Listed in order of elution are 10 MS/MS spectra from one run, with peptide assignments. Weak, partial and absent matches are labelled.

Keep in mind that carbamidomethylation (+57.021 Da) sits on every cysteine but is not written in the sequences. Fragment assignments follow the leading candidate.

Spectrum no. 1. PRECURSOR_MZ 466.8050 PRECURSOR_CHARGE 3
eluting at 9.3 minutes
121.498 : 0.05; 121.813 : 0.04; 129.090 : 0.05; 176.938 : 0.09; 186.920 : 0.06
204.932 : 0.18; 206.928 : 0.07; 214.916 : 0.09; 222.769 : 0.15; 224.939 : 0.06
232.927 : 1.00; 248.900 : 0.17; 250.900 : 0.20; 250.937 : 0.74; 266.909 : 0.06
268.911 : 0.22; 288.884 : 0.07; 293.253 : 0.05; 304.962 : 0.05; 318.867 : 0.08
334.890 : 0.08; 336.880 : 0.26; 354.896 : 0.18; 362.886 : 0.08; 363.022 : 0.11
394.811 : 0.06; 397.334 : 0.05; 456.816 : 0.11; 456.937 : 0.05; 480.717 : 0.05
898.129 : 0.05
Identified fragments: nothing assigned
Peptide call: unassigned
Measured neutral mass: 1397.393 Da

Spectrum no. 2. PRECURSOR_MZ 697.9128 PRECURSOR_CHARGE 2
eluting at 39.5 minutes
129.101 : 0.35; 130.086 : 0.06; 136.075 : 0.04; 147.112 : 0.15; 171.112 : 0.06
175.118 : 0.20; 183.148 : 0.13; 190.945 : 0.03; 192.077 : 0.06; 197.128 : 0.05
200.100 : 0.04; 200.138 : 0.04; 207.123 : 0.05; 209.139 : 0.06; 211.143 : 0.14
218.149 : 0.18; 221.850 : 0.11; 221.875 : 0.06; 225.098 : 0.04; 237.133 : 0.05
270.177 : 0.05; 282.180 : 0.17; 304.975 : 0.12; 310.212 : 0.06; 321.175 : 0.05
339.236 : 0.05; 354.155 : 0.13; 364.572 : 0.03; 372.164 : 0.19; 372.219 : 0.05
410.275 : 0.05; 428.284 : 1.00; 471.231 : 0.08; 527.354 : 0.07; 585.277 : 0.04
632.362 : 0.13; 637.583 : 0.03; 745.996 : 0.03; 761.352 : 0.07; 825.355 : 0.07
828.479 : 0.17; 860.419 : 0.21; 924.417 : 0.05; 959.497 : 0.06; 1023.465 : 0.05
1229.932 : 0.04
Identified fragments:
147.11,y1 +K
321.18,y3 +SS
632.36,y6 +PTI
828.48,y8 +PV
197.13,b2 +VP
310.21,b3 +L
129.10,y1-H2O
130.09,y1-NH3
Peptide call: VPLKEPVPTISSK
P(correct): 80%
Measured neutral mass: 1393.811 Da

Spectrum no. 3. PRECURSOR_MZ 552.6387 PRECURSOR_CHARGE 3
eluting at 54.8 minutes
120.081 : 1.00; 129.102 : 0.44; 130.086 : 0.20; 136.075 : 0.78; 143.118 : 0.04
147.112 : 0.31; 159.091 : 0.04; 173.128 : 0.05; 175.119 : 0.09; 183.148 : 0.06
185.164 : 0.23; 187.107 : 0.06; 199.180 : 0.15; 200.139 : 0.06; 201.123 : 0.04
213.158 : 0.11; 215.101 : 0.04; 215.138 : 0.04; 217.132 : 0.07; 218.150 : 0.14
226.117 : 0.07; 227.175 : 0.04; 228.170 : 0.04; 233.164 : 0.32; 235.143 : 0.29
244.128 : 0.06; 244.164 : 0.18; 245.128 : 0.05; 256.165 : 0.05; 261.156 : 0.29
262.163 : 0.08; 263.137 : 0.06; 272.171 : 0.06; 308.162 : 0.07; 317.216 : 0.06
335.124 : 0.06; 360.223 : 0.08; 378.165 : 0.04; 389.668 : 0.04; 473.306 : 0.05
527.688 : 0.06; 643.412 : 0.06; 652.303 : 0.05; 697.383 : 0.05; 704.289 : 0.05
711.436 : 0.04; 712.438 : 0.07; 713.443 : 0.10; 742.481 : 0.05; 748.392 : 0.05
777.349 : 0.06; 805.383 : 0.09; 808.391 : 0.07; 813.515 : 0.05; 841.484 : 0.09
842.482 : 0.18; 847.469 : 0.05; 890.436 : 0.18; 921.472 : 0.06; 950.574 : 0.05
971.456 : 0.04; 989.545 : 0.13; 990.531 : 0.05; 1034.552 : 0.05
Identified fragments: nothing assigned
Peptide call: no confident match
Measured neutral mass: 1654.894 Da

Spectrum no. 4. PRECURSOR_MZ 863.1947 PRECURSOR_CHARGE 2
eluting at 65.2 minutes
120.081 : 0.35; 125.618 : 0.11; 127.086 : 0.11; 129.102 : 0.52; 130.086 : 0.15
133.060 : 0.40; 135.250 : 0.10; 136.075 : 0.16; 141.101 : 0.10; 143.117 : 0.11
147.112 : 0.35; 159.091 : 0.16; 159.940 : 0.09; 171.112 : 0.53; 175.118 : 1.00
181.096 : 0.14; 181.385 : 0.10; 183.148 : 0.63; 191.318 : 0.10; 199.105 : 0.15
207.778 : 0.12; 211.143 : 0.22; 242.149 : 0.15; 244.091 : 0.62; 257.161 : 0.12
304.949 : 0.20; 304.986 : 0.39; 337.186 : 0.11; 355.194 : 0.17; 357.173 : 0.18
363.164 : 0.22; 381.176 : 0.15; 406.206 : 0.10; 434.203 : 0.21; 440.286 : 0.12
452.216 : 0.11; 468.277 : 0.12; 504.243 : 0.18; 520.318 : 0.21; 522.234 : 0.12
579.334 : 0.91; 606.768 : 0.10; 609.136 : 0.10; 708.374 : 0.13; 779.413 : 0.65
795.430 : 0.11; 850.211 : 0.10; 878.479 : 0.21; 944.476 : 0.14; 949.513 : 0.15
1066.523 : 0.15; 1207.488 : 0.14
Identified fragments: nothing assigned
Peptide call: not identified
Measured neutral mass: 1724.375 Da

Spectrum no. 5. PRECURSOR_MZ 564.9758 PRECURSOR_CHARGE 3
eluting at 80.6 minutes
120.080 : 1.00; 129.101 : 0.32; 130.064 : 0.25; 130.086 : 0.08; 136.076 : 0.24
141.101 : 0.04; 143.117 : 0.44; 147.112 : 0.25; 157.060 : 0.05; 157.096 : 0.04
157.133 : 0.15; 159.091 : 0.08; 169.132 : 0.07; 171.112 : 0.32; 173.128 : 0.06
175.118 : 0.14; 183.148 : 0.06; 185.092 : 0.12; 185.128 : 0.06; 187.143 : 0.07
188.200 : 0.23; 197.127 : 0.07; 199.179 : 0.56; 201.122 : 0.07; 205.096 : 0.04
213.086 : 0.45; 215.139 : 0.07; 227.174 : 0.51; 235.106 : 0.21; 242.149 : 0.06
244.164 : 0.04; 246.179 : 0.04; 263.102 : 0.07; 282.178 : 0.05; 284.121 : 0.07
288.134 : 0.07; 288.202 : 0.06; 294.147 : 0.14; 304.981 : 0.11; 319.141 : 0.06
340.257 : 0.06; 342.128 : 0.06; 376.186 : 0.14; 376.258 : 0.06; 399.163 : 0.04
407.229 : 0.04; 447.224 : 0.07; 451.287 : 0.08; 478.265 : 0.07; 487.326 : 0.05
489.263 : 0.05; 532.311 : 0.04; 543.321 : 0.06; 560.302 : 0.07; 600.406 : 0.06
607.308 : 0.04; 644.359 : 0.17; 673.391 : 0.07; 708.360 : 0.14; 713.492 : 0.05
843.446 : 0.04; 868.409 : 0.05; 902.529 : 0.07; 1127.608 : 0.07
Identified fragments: nothing assigned
Peptide call: unidentified
Measured neutral mass: 1691.906 Da

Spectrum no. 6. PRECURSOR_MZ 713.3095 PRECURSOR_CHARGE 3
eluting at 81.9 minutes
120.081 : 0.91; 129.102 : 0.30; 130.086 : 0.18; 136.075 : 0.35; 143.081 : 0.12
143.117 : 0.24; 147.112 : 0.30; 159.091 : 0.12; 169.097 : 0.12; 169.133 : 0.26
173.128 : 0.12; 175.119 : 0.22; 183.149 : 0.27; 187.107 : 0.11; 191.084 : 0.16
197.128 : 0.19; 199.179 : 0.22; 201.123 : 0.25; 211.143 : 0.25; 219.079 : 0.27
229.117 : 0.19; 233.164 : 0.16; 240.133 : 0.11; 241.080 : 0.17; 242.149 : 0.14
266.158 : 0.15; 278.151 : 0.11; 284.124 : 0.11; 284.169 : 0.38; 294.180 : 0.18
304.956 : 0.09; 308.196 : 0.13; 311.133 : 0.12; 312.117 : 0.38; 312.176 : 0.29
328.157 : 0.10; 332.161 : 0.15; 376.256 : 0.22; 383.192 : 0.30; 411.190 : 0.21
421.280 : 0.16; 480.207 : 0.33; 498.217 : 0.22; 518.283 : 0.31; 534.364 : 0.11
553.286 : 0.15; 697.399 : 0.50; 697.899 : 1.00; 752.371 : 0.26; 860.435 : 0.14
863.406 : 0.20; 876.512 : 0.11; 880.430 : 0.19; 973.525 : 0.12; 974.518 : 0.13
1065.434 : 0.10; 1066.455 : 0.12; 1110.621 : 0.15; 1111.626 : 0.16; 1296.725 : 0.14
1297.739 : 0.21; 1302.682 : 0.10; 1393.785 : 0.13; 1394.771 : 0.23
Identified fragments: nothing assigned
Peptide call: no reliable match
Measured neutral mass: 2136.907 Da

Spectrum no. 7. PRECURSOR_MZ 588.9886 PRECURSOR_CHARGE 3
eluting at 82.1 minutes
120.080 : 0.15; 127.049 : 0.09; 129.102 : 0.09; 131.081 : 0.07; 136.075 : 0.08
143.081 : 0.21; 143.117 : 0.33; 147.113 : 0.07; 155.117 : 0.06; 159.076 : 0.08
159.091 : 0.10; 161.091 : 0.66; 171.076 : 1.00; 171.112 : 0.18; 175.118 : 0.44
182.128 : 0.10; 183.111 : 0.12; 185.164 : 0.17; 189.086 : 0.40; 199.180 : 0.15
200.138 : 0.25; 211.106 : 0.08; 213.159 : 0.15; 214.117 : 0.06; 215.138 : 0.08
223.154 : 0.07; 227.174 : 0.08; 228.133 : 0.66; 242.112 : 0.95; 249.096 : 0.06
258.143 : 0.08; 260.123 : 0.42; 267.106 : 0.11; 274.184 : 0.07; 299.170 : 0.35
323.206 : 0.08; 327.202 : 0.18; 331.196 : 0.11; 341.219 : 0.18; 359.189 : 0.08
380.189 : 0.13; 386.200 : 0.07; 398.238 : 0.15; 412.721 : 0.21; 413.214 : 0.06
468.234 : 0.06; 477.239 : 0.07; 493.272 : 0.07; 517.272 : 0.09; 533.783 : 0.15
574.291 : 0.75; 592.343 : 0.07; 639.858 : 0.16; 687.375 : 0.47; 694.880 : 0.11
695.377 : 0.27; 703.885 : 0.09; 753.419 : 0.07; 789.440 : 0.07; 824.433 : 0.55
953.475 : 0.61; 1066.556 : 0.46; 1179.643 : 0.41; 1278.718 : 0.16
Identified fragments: nothing assigned
Peptide call: no reliable match
Measured neutral mass: 1763.944 Da

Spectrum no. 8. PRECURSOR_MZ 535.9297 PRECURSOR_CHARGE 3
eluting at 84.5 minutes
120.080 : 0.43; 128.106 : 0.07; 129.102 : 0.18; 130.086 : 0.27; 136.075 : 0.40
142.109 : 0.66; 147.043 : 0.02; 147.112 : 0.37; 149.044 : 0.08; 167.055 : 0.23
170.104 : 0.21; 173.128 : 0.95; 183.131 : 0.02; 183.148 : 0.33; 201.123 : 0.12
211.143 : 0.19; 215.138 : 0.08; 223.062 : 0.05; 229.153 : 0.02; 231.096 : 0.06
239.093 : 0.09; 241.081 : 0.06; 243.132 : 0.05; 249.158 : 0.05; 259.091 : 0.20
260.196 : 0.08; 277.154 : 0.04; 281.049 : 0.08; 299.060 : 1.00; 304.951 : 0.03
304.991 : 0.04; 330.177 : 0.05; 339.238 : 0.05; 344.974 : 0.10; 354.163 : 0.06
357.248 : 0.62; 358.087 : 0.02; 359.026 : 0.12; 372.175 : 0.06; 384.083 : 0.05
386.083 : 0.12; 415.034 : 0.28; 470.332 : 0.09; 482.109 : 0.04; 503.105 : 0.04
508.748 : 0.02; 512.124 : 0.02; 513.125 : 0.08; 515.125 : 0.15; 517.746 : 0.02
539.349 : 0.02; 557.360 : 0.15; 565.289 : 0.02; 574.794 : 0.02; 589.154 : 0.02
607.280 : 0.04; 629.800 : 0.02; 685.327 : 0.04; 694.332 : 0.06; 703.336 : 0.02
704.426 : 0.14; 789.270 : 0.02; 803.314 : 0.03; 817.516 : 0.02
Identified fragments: nothing assigned
Peptide call: unassigned
Measured neutral mass: 1604.767 Da

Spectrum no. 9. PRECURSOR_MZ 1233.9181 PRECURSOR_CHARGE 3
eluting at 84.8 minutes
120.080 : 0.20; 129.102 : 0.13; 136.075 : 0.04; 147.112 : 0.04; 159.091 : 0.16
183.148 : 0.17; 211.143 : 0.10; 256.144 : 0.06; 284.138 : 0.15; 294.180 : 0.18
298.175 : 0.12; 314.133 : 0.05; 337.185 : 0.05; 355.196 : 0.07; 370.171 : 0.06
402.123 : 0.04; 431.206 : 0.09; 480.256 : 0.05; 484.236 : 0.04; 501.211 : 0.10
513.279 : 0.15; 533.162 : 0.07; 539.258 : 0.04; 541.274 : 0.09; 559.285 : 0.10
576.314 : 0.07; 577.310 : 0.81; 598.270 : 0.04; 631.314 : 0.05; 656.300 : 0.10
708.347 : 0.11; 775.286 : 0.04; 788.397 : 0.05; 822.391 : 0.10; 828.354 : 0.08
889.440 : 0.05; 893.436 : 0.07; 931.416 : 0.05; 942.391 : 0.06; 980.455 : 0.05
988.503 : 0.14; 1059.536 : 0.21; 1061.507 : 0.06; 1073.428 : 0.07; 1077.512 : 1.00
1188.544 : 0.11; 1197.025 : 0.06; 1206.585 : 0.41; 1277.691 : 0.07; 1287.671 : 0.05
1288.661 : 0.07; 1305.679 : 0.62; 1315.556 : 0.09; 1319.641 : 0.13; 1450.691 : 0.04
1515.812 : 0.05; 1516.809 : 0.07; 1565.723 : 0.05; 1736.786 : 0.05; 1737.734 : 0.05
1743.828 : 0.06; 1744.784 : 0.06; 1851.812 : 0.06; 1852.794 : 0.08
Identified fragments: nothing assigned
Peptide call: no confident match
Measured neutral mass: 3698.732 Da

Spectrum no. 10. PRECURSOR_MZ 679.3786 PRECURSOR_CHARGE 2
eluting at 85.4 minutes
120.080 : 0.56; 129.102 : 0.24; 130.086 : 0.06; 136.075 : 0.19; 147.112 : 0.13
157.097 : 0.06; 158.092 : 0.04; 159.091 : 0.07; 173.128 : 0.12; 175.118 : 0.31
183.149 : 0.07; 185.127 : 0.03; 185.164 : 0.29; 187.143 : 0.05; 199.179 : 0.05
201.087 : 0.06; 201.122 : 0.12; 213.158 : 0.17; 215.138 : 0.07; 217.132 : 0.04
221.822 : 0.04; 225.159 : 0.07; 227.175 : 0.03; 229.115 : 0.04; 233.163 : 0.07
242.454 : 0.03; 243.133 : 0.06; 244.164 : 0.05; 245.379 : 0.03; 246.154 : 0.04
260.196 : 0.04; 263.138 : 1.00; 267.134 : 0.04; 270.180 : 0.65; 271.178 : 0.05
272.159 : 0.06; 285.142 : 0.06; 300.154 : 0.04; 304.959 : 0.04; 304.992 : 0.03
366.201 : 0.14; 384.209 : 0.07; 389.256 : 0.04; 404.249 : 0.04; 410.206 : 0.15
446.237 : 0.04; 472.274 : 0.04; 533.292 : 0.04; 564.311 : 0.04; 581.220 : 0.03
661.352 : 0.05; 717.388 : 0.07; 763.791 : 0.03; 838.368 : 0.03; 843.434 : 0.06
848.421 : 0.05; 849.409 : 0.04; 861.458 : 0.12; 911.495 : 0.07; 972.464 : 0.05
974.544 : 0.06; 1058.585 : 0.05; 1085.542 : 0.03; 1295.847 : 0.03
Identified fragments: nothing assigned
Peptide call: no reliable match
Measured neutral mass: 1356.743 Da

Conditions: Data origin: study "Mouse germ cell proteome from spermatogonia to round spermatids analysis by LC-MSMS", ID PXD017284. In terms of species, the sample is from Mus musculus. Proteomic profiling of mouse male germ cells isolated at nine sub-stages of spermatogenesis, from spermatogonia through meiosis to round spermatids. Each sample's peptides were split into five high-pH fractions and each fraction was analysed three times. The proteins had been digested by trypsin. Instrument: Q Exactive HF (fragmentation by HCD).